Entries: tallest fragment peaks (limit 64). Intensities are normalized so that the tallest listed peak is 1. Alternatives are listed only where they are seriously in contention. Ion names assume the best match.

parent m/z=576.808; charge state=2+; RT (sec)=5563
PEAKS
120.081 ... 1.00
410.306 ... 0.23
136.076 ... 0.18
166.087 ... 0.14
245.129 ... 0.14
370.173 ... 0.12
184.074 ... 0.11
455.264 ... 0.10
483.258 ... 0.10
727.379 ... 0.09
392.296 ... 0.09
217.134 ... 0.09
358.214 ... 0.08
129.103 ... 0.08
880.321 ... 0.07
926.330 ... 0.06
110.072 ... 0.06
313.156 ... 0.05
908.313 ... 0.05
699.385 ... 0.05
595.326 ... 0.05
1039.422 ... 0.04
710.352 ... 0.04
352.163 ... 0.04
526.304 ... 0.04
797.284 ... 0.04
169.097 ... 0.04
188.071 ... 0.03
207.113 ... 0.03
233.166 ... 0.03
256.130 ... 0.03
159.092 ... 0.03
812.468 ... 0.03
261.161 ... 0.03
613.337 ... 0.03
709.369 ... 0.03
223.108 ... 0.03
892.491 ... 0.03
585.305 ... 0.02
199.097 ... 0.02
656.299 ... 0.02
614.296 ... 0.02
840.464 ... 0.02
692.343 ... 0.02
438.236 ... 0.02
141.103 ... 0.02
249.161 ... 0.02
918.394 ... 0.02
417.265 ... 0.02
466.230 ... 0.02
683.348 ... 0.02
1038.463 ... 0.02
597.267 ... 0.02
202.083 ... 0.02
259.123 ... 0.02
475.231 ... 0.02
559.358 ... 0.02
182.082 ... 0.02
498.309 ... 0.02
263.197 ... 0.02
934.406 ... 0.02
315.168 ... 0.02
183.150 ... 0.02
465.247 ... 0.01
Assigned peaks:
166.087 → y1
313.156 → y2
245.129 → b2
358.214 → b3
455.264 → b4
526.304 → b5
613.337 → b6
727.379 → b7
840.464 → b8
595.326 → b6-H2O
709.369 → b7-H2O
710.352 → b7-NH3
217.134 → a2
498.309 → a5
699.385 → a7
812.468 → a8
141.103 → int(PA-CO)
169.097 → int(PA)
184.074 → int(SN-H2O)
202.083 → int(SN)
233.166 → int(FI-CO)
256.130 → int(PAS)
261.161 → int(FI)
315.168 → int(SNL)
370.173 → int(PASN)
483.258 → int(PASNL)
120.081 → imm F
Ranked matches:
- PFIPASNLFF: 0.80
- PFLPASNLFF: 0.15
Measured neutral mass: 1151.601 Da

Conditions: The specimen is from Homo sapiens. Sample conditions: material: lung tumor tissue; clinical group: non-small cell lung carcinoma; extract: MHC class I immunoprecipitation (W6/32), eluted peptides. Was there a digestion step? No, the peptides were measured without protease treatment. Measurements were performed with orbitrap as the instrument.